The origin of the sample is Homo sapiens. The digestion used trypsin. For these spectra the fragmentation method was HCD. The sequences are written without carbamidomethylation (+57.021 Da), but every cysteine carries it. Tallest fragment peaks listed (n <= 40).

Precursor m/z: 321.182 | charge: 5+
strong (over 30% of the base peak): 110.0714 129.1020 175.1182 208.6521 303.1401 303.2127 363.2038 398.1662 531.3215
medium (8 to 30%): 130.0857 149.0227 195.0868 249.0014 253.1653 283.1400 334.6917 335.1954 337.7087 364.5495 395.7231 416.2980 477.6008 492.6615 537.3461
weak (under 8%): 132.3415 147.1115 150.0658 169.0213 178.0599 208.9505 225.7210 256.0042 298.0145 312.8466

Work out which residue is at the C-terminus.
Arginine, i.e. R.

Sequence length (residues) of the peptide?
The peptide has 14 residues.

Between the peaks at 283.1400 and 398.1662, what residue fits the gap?
The residue matching the gap of 115.0262 is aspartate (D), residue mass 115.0269.

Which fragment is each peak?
[(175.1182, "y1"), (303.2127, "y2"), (416.2980, "y3"), (208.6521, "y3(2+)"), (531.3215, "y4"), (334.6917, "y5(2+)"), (363.2038, "y6(2+)"), (364.5495, "y9(3+)"), (283.1400, "b3"), (398.1662, "b4"), (195.0868, "GH internal"), (110.0714, "imm. H")]

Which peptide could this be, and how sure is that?
PGQDIRPIGHDIKR [99%]